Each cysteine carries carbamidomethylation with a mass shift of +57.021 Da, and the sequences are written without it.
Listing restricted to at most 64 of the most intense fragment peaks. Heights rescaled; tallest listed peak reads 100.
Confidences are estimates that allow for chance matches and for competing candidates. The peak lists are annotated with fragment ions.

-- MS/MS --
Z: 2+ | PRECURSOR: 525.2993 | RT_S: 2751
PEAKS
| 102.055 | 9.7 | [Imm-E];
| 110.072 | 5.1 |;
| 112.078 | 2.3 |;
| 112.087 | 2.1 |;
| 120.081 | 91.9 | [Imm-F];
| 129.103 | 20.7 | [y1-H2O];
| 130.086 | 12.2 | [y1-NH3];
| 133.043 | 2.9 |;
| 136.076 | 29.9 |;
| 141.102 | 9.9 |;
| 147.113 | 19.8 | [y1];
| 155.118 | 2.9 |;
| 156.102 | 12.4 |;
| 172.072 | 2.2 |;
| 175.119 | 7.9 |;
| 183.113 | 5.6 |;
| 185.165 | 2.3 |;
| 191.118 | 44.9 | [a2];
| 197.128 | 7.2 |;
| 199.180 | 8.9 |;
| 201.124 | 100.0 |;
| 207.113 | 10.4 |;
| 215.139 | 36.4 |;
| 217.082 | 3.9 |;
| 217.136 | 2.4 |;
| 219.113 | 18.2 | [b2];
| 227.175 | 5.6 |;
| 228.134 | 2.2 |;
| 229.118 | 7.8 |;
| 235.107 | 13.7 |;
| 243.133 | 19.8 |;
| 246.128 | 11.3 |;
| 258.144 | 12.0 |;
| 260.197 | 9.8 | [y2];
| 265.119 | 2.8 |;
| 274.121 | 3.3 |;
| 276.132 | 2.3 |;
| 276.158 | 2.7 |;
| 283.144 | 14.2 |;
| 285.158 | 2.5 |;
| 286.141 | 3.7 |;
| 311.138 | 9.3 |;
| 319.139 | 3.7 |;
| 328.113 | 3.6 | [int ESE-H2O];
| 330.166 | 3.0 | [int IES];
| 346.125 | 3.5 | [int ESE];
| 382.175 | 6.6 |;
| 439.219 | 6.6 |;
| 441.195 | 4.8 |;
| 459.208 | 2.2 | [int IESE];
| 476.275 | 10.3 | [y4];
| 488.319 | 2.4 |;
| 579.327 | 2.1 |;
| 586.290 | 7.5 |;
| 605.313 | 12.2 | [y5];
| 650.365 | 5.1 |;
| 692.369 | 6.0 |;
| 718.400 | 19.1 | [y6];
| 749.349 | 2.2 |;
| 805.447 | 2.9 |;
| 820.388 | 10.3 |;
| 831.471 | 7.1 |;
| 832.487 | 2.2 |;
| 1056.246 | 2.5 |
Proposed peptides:
#1 AFIIESELK | firm
Modified residues: none | Elemental formula: C49H80N10O15 | Mass error: +3.4 ppm | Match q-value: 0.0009 | Protein: Aldehyde oxidase and xanthine dehydrogenase (TPE_1114, S5ZTZ1) | Location: 634-642 | Measured neutral mass: 1048.584 Da | Order not fixed by the main ion series: A1-F2, S6-E7
Likely interfering peptide: DIAYFYEK/2 at m/z 524.75, with b2 229.118; y2 276.158; y3 439.219; y4 586.290; y5 749.349; y6 820.388

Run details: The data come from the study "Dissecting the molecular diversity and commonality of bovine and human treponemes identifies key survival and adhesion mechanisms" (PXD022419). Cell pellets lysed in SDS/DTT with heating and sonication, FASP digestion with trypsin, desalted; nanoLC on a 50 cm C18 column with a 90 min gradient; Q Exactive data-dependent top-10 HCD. Experimental condition: organism: Treponema pedis; material: cell pellet. Cleavage enzyme: trypsin. Data were collected on Q Exactive.